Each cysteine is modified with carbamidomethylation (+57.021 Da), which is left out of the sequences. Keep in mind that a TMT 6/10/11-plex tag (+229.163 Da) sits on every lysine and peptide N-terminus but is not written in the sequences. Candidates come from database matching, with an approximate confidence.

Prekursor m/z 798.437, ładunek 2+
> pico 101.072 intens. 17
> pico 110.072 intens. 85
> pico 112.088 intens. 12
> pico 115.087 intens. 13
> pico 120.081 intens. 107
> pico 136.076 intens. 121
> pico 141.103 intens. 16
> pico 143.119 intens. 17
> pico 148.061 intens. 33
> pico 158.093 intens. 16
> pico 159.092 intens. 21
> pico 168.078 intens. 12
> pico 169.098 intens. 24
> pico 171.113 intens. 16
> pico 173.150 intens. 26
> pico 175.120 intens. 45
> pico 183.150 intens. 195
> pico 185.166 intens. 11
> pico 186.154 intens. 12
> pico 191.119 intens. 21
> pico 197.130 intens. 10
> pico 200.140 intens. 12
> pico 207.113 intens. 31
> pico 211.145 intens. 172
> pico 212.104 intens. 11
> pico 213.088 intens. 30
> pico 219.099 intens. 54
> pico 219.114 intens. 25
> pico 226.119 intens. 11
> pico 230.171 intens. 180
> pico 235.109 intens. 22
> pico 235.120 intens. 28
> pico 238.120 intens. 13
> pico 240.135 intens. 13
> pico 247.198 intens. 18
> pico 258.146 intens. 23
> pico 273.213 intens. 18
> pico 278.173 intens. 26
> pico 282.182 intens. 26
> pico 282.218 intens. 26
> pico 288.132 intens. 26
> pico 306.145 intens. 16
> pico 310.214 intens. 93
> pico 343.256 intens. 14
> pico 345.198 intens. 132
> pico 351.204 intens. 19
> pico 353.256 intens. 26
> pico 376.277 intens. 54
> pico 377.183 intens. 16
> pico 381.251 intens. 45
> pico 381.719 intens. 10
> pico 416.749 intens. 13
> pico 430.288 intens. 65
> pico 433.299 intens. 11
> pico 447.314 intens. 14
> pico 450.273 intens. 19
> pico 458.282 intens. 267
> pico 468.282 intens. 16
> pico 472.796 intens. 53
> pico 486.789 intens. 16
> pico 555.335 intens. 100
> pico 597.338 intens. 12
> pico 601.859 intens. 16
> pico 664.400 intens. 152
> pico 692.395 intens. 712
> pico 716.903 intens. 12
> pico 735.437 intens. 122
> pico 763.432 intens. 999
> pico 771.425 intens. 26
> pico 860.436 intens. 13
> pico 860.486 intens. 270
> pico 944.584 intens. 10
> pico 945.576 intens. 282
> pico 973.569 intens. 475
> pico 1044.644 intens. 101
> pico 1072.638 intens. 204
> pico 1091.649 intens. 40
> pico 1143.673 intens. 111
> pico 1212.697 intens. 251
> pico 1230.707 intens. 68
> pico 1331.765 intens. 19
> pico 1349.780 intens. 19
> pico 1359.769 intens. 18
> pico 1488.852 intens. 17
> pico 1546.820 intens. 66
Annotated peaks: 148.061 -> y1, 219.099 -> y2, 345.198 -> b1, 458.282 -> b2, 555.335 -> b3, 692.395 -> b4, 763.432 -> b5, 860.486 -> b6, 973.569 -> b7, 1072.638 -> b8, 1143.673 -> b9, 1230.707 -> b10, 1212.697 -> b10-18, 1359.769 -> b11-18, 430.288 -> a2, 664.400 -> a4, 735.437 -> a5, 945.576 -> a7, 1044.644 -> a8, 141.103 -> internal-AP-28, 143.119 -> internal-VA-28, 169.098 -> internal-AP, 171.113 -> internal-VA, 183.150 -> internal-IP-28, 191.119 -> internal-FA-28, 207.113 -> internal-SF-28, 211.145 -> internal-IP, 219.114 -> internal-FA, 235.109 -> internal-SF, 235.120 -> internal-PH, 240.135 -> internal-VAS-18, 258.146 -> internal-VAS, 282.182 -> internal-API, 288.132 -> internal-ASF-18, 306.145 -> internal-ASF, 310.214 -> internal-PIV, 377.183 -> internal-ASFA, 381.251 -> internal-APIV, 468.282 -> internal-PIVAS, 110.072 -> Imm-H, 120.081 -> Imm-F, 230.171 -> intact tag
Top candidate: DIPHAPIVASFAE
Match probability: 99%
Modified residues: only the fixed ones; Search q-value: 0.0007; Observed mass: 1594.859 Da; Peptide ends: one end was not made by the enzyme

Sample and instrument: In terms of species, the sample is from Cupriavidus necator H16. The digest was prepared with trypsin. Spectra from Q Exactive. Fragment peaks have been charge-reduced to 1+ wherever their charge could be determined.